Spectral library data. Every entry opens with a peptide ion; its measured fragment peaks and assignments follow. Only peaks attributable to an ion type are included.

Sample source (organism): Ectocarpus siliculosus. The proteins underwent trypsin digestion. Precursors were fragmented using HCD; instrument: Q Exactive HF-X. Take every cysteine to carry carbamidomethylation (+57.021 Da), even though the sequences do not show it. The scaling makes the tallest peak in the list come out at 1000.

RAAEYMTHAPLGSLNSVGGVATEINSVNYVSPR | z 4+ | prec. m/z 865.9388
{359.203, 1000} y3,
{1035.521, 969} y9,
{956.970, 941} b19²⁺,
{735.378, 652} y6,
{1148.598, 558} y10,
{1031.470, 521} b9,
{921.476, 474} y8,
{1006.503, 453} b20²⁺,
{272.171, 451} y2,
{850.414, 434} b16²⁺,
{841.411, 387} b16-H2O²⁺,
{834.444, 350} y7,
{1378.694, 339} y12,
{806.898, 315} b15²⁺,
{890.943, 302} b17-H2O²⁺,
{1157.074, 300} b23²⁺,
{899.948, 282} b17²⁺,
{1042.022, 273} b21²⁺,
{928.460, 253} b18²⁺,
{1277.649, 242} y11,
{1449.732, 229} y13,
{516.240, 227} b9²⁺,
{458.274, 226} y4,
{960.437, 192} b8,
{1018.499, 176} y9-NH3,
{749.877, 155} b14²⁺,
{823.378, 151} b7,
{684.328, 143} b13-H2O²⁺,
{1131.573, 140} y10-NH3,
{693.333, 140} b13²⁺,
{1213.615, 129} b24²⁺,
{1083.540, 126} b22-H2O²⁺,
{740.876, 118} b14-H2O²⁺,
{480.722, 113} b8²⁺
Match probability: 99%

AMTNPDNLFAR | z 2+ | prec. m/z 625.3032
{832.431, 1000} y7,
{175.090, 523} a2,
{203.085, 421} b2,
{416.719, 357} y7²⁺,
{120.081, 316} imm. F,
{620.352, 232} y5,
{1047.521, 231} y9,
{216.098, 212} int(TN),
{175.118, 190} y1,
{946.473, 180} y8,
{393.224, 123} y3,
{304.133, 123} b3,
{735.380, 117} y6,
{286.121, 104} b3-H2O,
{104.053, 99} imm. M,
{198.087, 93} int(TN-H2O),
{246.155, 89} y2,
{400.162, 61} b4-H2O,
{87.056, 59} imm. N,
{188.104, 53} int(TN-CO),
{233.097, 51} int(MT),
{506.310, 51} y4
Match probability: 99%

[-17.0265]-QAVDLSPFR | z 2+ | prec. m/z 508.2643
{86.097, 1000} imm. L/I,
{72.081, 742} imm. V,
{506.272, 691} y4,
{419.240, 516} y3,
{397.172, 444} b4,
{120.081, 399} imm. F,
{734.387, 372} y6,
{175.119, 289} y1,
{619.355, 205} y5,
{282.145, 171} b3,
{254.150, 153} a3,
{402.211, 137} y3-NH3,
{155.082, 88} a2,
{84.045, 80} a1
Match probability: 99%

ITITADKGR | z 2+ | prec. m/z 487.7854
{86.097, 1000} imm. L/I,
{187.144, 632} a2,
{647.348, 615} y6,
{215.139, 497} b2,
{84.082, 401} imm. K-NH3,
{760.432, 363} y7,
{431.244, 325} y8²⁺,
{380.720, 239} y7²⁺,
{360.236, 235} y3,
{324.177, 228} y6²⁺,
{546.301, 226} y5,
{175.119, 219} y1,
{197.129, 167} b2-H2O,
{310.213, 110} b3-H2O,
{861.477, 102} y8,
{475.260, 90} y4,
{422.239, 71} y8-H2O²⁺,
{478.782, 50} prec-H2O²⁺,
{88.040, 49} imm. D,
{112.087, 47} imm. R-NH3
Match probability: 99%

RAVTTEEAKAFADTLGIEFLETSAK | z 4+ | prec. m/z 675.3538
{924.464, 1000} y8,
{795.423, 922} y7,
{233.165, 836} int(FL-CO),
{831.431, 551} b16²⁺,
{737.369, 549} b14-H2O²⁺,
{535.273, 506} y5,
{1094.570, 499} y10,
{858.427, 466} b8,
{746.377, 455} b14²⁺,
{261.160, 454} int(FL),
{695.852, 376} b13²⁺,
{406.228, 312} y4,
{787.394, 278} b7,
{906.455, 246} y8-H2O,
{822.922, 236} b16-NH3²⁺,
{658.354, 223} b6,
{305.182, 199} y3,
{243.134, 198} int(IE),
{822.415, 194} b16-H2O²⁺,
{215.139, 179} int(TL),
{952.489, 158} b18²⁺,
{201.123, 148} y2-NH3,
{517.259, 146} y5-H2O,
{907.447, 142} y8-NH3,
{187.144, 136} int(TL-CO),
{300.156, 118} int(GIE)
Match probability: 99%